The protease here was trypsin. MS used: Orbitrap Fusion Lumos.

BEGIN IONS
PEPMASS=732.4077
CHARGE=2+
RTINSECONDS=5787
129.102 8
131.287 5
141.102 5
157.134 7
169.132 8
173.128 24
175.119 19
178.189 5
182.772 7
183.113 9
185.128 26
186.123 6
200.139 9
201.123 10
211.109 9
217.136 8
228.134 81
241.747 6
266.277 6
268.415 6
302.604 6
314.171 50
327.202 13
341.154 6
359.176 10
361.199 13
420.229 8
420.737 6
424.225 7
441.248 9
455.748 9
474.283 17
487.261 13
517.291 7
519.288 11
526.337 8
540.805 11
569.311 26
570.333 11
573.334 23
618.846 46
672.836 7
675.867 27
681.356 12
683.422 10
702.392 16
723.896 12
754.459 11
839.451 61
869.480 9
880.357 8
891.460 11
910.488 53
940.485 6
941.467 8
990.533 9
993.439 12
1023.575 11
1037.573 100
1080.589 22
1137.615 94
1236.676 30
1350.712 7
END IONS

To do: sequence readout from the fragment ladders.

For the precursor at m/z 732.4077 in charge state 2+, the neutral mass is 1462.801 Da.

We read the y series from the C-terminus, starting from water plus a proton (19.018):
y1 175.119: +156.101 = R
y2 361.199: +186.080 = W
y3 474.283: +113.084 = L/I
y5 702.392: +228.109 = a gap that may be D + L/I, or E + V, or M + P (this step gives no order)
y6 839.451: +137.059 = H
y7 910.488: +71.037 = A
y8 1023.575: +113.087 = L/I
y9 1080.589: +57.014 = G
y10 1137.615: +57.026 = G
y11 1236.676: +99.061 = V
Between the last y ion and the whole peptide (MH+): 227.13 = a gap that may be A + R, or L/I + N, or Q + V (this step gives no order)

The b series is read from the N-terminus and starts from a proton (1.007):
b2 228.134: +227.127 = a gap that may be A + R, or L/I + N, or Q + V (this step gives no order)
b3 327.202: +99.068 = V
b? 441.248: +114.046 = perhaps N, or G + G
b? 891.460: +450.212 = a stretch that the mass alone does not identify
b? 990.533: +99.073 = V
(MH+ - H2O) less the final b ion: 455.26 = a stretch that the mass alone does not identify

Joining the ladders at b 891.460 and y 702.392: 129.04 = E

What the steps support is [227.127]VGGLAHEVLWR; they leave the rest open. Each L may be isoleucine.

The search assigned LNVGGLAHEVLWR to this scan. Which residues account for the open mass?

The gap of 227.127 is LN, calculated 227.127.
Peptide mass: 1462.804 Da (calculated).

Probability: 0.99
Marked peaks: y1 = 175.119 | y2 = 361.199 | y3 = 474.283 | y5 = 702.392 | y6 = 839.451 | y6^2+ = 420.229 | y7 = 910.488 | y7^2+ = 455.748 | y8 = 1023.575 | y9 = 1080.589 | y9^2+ = 540.805 | y10 = 1137.615 | y10^2+ = 569.311 | y11 = 1236.676 | y11^2+ = 618.846 | y12^2+ = 675.867 | b2 = 228.134 | b3 = 327.202 | b5 = 441.248 | b9 = 891.460 | b10 = 990.533 | b2-NH3 = 211.109 | b10-NH3^2+ = 487.261 | a2 = 200.139 | parent-NH3^2+ = 723.896 | int(LA-CO) = 157.134 | int(LA) = 185.128